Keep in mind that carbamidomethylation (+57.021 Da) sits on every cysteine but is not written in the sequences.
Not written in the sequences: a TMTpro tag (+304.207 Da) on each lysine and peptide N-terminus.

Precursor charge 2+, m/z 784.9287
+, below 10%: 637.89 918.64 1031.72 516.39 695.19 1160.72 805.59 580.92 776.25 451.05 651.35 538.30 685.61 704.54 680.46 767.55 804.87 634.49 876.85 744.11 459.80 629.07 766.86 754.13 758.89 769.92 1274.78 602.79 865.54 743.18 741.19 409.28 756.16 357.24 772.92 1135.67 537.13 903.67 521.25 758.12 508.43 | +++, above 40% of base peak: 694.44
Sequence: EAAQTLLENLY
Conf.: 99%
Alternative assignments: -
Calculated monoisotopic mass: 1567.8418 Da
Mass error: +0.6 ppm
Share of listed intensity explained: 20%
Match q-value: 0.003
Neutral mass: 1567.843 Da
Termini: one end was not made by the enzyme
Assignments:
y3 409.28
y4 538.30
y5 651.35
b4 704.54
b5 805.59
b6 918.64
b7 1031.72
b8 1160.72
b9 1274.78
p-H2O²⁺ 776.25

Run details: Derived from Streptomyces venezuelae. The sample: strain: NRRL B-65442; material: mycelium from agar colonies; time: 5 days; mixed channels: wild type and mtrA deletion, each on MYM agar and R2YE agar; genome: NZ_CP018074.1. Proteolysis: trypsin. Precursors were fragmented using CID; instrument: Orbitrap Eclipse. Fragment m/z values are accurate only to about 0.5.